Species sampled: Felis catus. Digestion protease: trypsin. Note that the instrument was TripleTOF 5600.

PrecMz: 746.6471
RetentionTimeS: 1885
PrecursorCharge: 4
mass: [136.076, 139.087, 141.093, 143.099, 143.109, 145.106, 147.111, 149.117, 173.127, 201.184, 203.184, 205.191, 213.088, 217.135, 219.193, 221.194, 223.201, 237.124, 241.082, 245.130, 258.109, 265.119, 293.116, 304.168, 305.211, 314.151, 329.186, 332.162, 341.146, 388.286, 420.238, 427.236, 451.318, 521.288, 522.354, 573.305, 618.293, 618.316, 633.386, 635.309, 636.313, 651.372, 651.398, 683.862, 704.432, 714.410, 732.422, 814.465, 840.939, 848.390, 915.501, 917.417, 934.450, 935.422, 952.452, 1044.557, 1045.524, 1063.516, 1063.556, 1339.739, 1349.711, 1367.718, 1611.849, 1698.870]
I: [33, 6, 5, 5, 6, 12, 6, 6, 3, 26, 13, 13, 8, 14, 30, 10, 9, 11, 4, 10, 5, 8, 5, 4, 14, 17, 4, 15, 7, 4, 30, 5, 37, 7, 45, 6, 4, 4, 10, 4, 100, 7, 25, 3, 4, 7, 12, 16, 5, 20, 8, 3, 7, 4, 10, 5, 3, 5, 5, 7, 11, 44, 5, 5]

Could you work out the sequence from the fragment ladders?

Since the precursor at m/z 746.6471 has charge 4+, its neutral mass is 2982.559 Da.

y series | from C-terminus | start H2O + H+ (19.018):
y1 451.318: +432.300 = K(+304.21)
y2 522.354: +71.036 = A
y3 651.398: +129.044 = E
y4 814.465: +163.067 = Y
y5 915.501: +101.036 = T
y6 1044.557: +129.056 = E
Gap between the last y ion and the whole peptide (MH+): 1939.01 = residues not identified by this step

b series read N-terminus first; origin at a proton (1.007):
b1 420.238: +419.231 = D with the terminal +304.21
b2 521.288: +101.050 = T
b3 636.313: +115.025 = D
b5 848.390: +212.077 = possibly D + P (order not shown)
b6 935.422: +87.032 = S
b7 1367.718: +432.296 = K(+304.21)
b9 1611.849: +244.131 = possibly F + P, or L/I + M (order not shown)
b10 1698.870: +87.021 = S

Given the precursor mass, the b ion at 1698.870 and the y ion at 1044.557 break bonds that are 241.15 apart: possibly L/I + Q (order not shown)

Sequence with mass gaps: [+304.2054]-DTD[gap 212.077]SK[+304.2054][gap 244.131]S[gap 241.15]ETYEAK[+304.2054].

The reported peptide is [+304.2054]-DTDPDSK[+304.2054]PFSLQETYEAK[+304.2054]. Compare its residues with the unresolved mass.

Gap 212.077 -> PD (212.080)
Gap 244.131 -> PF (244.121)
Gap 241.15 -> LQ (241.143)
The peptide's calculated mass is 2982.559 Da.

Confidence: 0.99
Annotated peaks:
b3: 636.313
y2: 522.354
b7: 1367.718
y1: 451.318
Imm-Y: 136.076
b1: 420.238
y3: 651.398
b5: 848.390
PFS-H2O internal: 314.151
y4: 814.465
PFS internal: 332.162
PF-CO internal: 217.135
whole tag: 305.211
PDSK[+304.2054] internal: 732.422
TY-CO internal: 237.124
b7-H2O: 1349.711
y3-H2O: 633.386
PF internal: 245.130
DP internal: 213.088
TY internal: 265.119
y5: 915.501
b2: 521.288
PFSLQ internal: 573.305
b10-H2O 2+: 840.939
b9: 1611.849
y6: 1044.557
b10: 1698.870
QE internal: 258.109
b6: 935.422
b3-H2O: 618.293
b6-H2O: 917.417